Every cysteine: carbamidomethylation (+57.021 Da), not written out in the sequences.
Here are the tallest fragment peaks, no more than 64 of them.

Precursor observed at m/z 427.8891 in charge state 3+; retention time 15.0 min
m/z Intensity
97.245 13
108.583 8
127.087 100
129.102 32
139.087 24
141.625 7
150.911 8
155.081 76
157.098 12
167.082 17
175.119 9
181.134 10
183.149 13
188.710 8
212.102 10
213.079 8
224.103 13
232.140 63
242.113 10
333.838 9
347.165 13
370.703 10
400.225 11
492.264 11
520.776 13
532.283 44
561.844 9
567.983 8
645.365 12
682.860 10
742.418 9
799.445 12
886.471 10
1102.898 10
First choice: GP(ox)AGPSGPIGKDGR [60%]
Observed mass: 1280.645 Da
Matched peaks: 232.140 = y2, 532.283 = y5, 347.165 = y3, 520.776 = y11++, 224.103 = b3-H2O, 645.365 = y6, 799.445 = y8, 492.264 = y10++, 400.225 = y8++, 886.471 = y9, 242.113 = b3, 742.418 = y7, 175.119 = y1

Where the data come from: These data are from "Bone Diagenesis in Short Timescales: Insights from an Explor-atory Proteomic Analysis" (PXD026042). Material from Rattus rattus was analysed. Experimental condition: material: limb bone; extract: acid-insoluble guanidine hydrochloride extract. The proteins had been digested by trypsin. Mass spectrometer used: Q Exactive HF.